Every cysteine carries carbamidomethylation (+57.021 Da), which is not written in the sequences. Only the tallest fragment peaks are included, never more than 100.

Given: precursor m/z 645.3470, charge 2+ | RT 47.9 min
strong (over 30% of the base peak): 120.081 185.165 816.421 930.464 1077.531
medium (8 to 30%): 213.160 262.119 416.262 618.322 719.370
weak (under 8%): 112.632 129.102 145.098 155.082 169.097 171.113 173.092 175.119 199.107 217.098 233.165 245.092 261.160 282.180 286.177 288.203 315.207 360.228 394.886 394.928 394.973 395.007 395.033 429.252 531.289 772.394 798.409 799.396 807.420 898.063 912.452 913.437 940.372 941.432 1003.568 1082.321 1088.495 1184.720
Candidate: VLFNPTSDQLR (0.99)
Mods: none
Chemical formula: C57H92N16O18
Monoisotopic mass: 1288.6776 Da
Peak labels:
ion	m/z
immonium F	120.081
internal PT-CO	171.113
y1	175.119
a2	185.165
internal PT	199.107
b2	213.160
internal LF-CO	233.165
internal LF	261.160
internal FN	262.119
y2	288.203
b3	360.228
y3	416.262
y4	531.289
y5	618.322
y6	719.370
y7-H2O	798.409
y7-NH3	799.396
y7	816.421
y8-H2O	912.452
y8-NH3	913.437
y8	930.464
y9	1077.531

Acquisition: Origin (species): Schistosoma mansoni. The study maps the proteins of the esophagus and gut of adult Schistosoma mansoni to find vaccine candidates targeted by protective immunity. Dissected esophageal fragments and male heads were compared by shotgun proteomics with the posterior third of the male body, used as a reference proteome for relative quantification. Conditions of this sample: material: esophageal fragment; time: adult, 45 days after mouse infection. The proteins had been digested by trypsin.